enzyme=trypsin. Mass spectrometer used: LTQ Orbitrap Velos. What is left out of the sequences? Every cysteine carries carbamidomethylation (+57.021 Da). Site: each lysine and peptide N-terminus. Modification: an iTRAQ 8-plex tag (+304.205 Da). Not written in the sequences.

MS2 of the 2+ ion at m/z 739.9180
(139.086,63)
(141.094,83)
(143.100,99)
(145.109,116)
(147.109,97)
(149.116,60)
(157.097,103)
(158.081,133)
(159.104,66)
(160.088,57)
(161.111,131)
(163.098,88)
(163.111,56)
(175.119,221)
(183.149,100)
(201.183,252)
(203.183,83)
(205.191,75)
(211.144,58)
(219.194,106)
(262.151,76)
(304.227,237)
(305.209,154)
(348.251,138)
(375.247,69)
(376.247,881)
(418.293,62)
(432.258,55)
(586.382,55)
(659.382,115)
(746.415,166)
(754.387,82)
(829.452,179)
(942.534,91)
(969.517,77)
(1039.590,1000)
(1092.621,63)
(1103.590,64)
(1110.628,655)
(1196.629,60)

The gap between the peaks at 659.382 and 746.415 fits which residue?
Between the peaks lies a gap of 87.033, matching serine (S), for which the residue mass is 87.032.

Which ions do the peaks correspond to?
175.119 = y1 | 262.151 = y2 | 432.258 = y4 | 659.382 = y6 | 746.415 = y7 | 1103.590 = y10 | 376.247 = b1 | 586.382 = b3 | 829.452 = y8-CH4SO | 942.534 = y9-CH4SO | 1039.590 = y10-CH4SO | 348.251 = a1

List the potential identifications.
APLM[+15.9949]SNLAVSR [near certain, 99%]

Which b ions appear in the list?
b1 and b3.

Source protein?
N-acetyltransferase domain-containing protein (PTTT1_LOCUS32691, A0A8J9TR79), residues 165 to 175.

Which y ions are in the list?
y1, y2, y4, y6, y7 and y10.